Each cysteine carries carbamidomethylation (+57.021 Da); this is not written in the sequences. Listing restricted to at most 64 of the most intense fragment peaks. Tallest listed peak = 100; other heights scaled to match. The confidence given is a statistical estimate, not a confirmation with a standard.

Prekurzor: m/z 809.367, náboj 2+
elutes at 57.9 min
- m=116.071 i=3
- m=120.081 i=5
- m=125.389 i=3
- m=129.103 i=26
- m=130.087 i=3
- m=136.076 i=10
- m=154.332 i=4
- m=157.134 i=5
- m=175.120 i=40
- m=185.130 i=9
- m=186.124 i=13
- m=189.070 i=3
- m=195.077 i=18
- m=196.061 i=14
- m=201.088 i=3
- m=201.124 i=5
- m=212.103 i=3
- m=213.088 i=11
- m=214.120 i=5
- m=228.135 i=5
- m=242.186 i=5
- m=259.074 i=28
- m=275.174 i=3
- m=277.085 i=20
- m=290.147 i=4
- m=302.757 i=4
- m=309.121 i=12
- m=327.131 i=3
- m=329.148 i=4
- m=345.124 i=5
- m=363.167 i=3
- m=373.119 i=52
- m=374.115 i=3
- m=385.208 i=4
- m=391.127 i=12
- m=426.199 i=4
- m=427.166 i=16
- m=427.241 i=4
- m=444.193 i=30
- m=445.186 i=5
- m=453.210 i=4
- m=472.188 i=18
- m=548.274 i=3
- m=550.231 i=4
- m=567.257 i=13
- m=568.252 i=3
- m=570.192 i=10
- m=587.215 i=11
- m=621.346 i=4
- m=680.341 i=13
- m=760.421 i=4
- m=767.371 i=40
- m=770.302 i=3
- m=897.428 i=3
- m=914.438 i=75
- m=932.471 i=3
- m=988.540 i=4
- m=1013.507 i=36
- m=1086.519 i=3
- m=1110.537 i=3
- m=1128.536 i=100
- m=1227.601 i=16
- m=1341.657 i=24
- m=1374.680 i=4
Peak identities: F immonium (120.081), Y immonium (136.076), y1 (175.120), int NV-CO (186.124), int SL (201.124), b2-CH4SO (213.088), int NV (214.120), int LN (228.135), b2-H2O (259.074), b2 (277.085), y2 (290.147), b3-CH4SO (327.131), int NVD (329.148), b3-H2O (373.119), b3 (391.127), b4-CH4SO (426.199), y3 (453.210), b4-H2O (472.188), y4-NH3 (550.231), y4 (567.257), b5-H2O (587.215), y5 (680.341), y6 (767.371), y7 (914.438), y8 (1013.507), y9-H2O (1110.537), y9 (1128.536), y10 (1227.601), y11 (1341.657)
Leading candidate: EM(ox)NVDVFSLNYDR
Estimated confidence: near certain
Also possible: -
Modifications: oxidation on M2; Share of listed intensity explained: 71%; From protein: Ubiquinone biosynthesis monooxygenase COQ6, mitochondrial (Coq6, Q9VMQ5); Species: Drosophila melanogaster; Observed mass: 1616.719 Da

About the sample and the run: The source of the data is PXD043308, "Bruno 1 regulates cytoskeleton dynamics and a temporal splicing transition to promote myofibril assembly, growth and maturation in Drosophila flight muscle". Source species: Drosophila melanogaster. Sample details: material: flight muscle. Digestion of the proteins employed trypsin. Fragment spectra were generated by HCD and measured on Q Exactive HF.